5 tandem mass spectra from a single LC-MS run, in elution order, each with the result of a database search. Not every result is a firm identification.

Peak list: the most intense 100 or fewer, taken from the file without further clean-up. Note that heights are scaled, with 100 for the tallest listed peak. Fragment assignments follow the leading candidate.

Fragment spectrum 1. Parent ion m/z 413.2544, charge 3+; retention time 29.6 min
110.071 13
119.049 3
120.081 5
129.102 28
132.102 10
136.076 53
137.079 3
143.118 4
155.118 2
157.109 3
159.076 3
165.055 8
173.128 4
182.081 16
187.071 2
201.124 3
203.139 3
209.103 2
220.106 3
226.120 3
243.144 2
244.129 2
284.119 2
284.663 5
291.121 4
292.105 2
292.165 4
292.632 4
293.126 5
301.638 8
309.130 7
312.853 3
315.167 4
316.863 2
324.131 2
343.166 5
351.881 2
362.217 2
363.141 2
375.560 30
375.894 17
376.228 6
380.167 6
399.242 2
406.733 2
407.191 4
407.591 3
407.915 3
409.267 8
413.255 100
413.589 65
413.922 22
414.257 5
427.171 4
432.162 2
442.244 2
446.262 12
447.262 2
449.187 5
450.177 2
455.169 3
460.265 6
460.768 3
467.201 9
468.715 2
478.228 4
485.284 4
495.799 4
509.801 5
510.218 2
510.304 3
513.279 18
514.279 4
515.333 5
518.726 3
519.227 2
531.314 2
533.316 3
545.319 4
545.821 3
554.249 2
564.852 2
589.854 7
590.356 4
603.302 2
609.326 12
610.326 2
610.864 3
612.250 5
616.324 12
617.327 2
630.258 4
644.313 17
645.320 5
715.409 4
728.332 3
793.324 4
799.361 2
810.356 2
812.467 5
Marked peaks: 132.102 [y_1]; 157.109 [b_2++]; 203.139 [y_2]; 362.217 [b_6++]; 406.733 [y_8++]; 409.267 [b_3-NH3]; 413.255 [parent+++]; 413.589 [parent+++ isotope]; 413.922 [parent+++ 2nd isotope]; 414.257 [parent+++ 3rd isotope]; 460.265 [b_8-NH3++]; 460.768 [b_8-NH3++ isotope]; 509.801 [b_9-NH3++]; 510.304 [b_9-NH3++ isotope]; 515.333 [y_5]; 545.319 [b_10-NH3++]; 545.821 [b_10-NH3++ isotope]; 715.409 [y_7]; 812.467 [y_8]
Leading candidate: RRIPAEGRVAL [fairly high]
Modified residues: none | Molecular formula: C53H96N20O14 | Bonds covered: 6 of 10 | Species: Homo sapiens

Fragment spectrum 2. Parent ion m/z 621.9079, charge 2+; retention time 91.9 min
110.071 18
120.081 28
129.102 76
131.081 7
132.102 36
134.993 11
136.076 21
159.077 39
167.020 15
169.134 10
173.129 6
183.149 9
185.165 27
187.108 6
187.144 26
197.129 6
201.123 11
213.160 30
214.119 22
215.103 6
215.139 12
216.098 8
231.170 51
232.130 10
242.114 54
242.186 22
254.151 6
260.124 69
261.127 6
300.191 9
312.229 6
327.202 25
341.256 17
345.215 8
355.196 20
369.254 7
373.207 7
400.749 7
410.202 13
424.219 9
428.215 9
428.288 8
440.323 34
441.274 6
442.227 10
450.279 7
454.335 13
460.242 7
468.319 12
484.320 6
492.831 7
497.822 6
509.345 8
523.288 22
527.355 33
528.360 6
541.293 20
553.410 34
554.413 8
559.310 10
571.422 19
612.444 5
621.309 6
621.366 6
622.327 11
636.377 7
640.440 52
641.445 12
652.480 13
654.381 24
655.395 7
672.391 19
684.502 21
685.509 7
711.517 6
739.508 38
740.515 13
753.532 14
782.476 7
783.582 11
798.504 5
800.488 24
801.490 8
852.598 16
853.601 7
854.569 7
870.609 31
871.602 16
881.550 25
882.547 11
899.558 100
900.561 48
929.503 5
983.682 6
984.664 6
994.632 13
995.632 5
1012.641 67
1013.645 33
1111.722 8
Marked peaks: 131.081 [a_2]; 132.102 [y_1]; 159.077 [b_2]; 173.129 [int(LS-CO)]; 187.108 [int(SV)]; 187.144 [int(TL-CO)]; 197.129 [int(TL-H2O)]; 201.123 [int(LS)]; 213.160 [y_2-H2O]; 215.139 [int(TL)]; 231.170 [y_2]; 232.130 [a_3]; 242.114 [b_3-H2O]; 242.186 [int(LK)]; 260.124 [b_3]; 261.127 [b_3 isotope]; 300.191 [int(LSV)]; 312.229 [int(VLV)]; 341.256 [int(VLK)]; 345.215 [a_4]; 355.196 [b_4-H2O]; 373.207 [b_4]; 400.749 [b_8++]; 428.288 [int(SVLK)]; 440.323 [int(VLKV)]; 441.274 [b_9-H2O++]; 442.227 [b_5-H2O]; 450.279 [b_9++]; 460.242 [b_5]; 497.822 [b_10-H2O++]; 541.293 [b_6-H2O]; 559.310 [b_6]; 571.422 [y_5]; 654.381 [b_7-H2O]; 672.391 [b_7]; 684.502 [y_6]; 685.509 [y_6 isotope]; 782.476 [b_8-H2O]; 800.488 [b_8]; 801.490 [b_8 isotope]; 852.598 [y_8-H2O]; 853.601 [y_8-H2O isotope]; 870.609 [y_8]; 881.550 [b_9-H2O]; 882.547 [b_9-H2O isotope]; 899.558 [b_9]; 900.561 [b_9 isotope]; 983.682 [y_9]; 994.632 [b_10-H2O]; 995.632 [b_10-H2O isotope]; 1012.641 [b_10]; 1013.645 [b_10 isotope]
Leading candidate: TGTLSVLKVLVL [high]
Modified residues: none | Molecular formula: C58H107N13O16 | Bonds covered: 10 of 11 | Species: Homo sapiens

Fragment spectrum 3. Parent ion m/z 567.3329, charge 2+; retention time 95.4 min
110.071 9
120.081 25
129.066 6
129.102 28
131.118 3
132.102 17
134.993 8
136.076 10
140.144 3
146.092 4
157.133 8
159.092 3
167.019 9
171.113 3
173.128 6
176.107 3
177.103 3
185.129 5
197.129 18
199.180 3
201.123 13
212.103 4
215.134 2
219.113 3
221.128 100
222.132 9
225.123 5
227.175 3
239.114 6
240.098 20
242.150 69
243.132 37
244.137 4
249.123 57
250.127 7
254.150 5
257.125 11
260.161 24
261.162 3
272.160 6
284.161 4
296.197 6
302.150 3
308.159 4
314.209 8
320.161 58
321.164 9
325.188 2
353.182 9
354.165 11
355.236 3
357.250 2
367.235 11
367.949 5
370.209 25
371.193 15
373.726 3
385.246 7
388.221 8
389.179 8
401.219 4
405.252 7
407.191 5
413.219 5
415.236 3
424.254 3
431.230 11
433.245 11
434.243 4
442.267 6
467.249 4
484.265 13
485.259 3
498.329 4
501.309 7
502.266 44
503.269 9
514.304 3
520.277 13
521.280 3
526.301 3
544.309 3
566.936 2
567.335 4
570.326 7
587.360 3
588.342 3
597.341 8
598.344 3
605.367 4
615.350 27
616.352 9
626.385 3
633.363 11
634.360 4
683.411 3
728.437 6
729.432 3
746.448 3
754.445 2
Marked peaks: 120.081 [imm(F)]; 132.102 [y_1]; 157.133 [int(AI-CO)]; 173.128 [int(IS-CO)]; 185.129 [int(AI)]; 199.180 [int(IL-CO)]; 201.123 [int(IS)]; 219.113 [int(FA)]; 221.128 [a_2]; 222.132 [a_2 isotope]; 227.175 [int(IL)]; 242.150 [y_2-H2O]; 243.132 [y_2-NH3]; 244.137 [y_2-NH3 isotope]; 249.123 [b_2]; 250.127 [b_2 isotope]; 254.150 [int(AIS-H2O)]; 257.125 [int(QQ)]; 260.161 [y_2]; 261.162 [y_2 isotope]; 272.160 [int(AIS)]; 296.197 [int(ISI-H2O)]; 302.150 [b_3-H2O]; 314.209 [int(ISI)]; 320.161 [b_3]; 321.164 [b_3 isotope]; 355.236 [int(ILQ)]; 370.209 [y_3-H2O]; 371.193 [y_3-NH3]; 385.246 [int(AISI)]; 388.221 [y_3]; 405.252 [a_4]; 415.236 [b_4-H2O]; 433.245 [b_4]; 442.267 [int(SILQ)]; 502.266 [b_5-H2O]; 503.269 [b_5-H2O isotope]; 520.277 [b_5]; 521.280 [b_5 isotope]; 567.335 [parent++]; 605.367 [a_6]; 615.350 [b_6-H2O]; 616.352 [b_6-H2O isotope]; 633.363 [b_6]; 634.360 [b_6 isotope]; 683.411 [y_6-H2O]; 728.437 [b_7-H2O]; 746.448 [b_7]
Leading candidate: TFAISILQQI [low]; alternatively TFAISILQQL [low]

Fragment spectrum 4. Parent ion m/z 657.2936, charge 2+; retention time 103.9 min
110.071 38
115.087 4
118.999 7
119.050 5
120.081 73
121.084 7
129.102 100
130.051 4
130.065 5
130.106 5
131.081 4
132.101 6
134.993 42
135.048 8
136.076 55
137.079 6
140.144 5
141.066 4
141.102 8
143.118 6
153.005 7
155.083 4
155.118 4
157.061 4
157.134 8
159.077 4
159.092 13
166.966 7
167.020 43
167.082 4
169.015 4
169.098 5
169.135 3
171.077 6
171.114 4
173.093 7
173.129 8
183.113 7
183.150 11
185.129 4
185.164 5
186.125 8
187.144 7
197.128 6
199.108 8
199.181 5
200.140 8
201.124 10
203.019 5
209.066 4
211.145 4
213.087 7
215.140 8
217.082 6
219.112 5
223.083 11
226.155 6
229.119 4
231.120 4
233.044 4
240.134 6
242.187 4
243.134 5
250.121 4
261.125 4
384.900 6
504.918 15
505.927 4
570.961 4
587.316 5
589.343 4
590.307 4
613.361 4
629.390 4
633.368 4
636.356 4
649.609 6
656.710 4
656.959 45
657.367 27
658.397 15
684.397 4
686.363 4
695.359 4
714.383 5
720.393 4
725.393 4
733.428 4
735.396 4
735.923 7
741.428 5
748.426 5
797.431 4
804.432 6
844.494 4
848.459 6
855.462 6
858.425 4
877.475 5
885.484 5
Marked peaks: no ion series assigned
Leading candidate: unassigned

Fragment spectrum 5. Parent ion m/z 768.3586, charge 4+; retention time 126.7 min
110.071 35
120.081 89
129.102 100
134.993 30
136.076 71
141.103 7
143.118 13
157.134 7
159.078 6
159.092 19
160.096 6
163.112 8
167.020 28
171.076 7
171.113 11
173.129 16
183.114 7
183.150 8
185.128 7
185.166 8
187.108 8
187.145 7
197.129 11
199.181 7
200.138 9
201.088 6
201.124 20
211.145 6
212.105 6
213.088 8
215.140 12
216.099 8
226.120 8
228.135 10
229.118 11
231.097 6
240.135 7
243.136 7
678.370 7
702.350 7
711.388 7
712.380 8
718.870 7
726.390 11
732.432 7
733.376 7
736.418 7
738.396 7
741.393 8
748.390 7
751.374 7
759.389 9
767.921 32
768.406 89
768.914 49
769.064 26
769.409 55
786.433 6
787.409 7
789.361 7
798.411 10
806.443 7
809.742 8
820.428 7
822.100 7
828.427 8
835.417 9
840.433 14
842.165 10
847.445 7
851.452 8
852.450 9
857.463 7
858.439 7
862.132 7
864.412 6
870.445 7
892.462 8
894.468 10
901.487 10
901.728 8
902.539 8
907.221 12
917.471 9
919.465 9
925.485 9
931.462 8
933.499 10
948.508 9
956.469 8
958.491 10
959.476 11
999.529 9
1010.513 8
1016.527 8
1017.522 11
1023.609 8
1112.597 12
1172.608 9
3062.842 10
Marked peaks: no ion series assigned
Leading candidate: unassigned

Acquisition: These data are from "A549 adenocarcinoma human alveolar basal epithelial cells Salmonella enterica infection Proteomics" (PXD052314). Species listed for the study: Escherichia coli and Homo sapiens. The sample: strain: A549; material: cells. Peptides analyzed as is, no protease digest. For these measurements the instrument was Orbitrap Exploris 480 and fragmentation was done by HCD.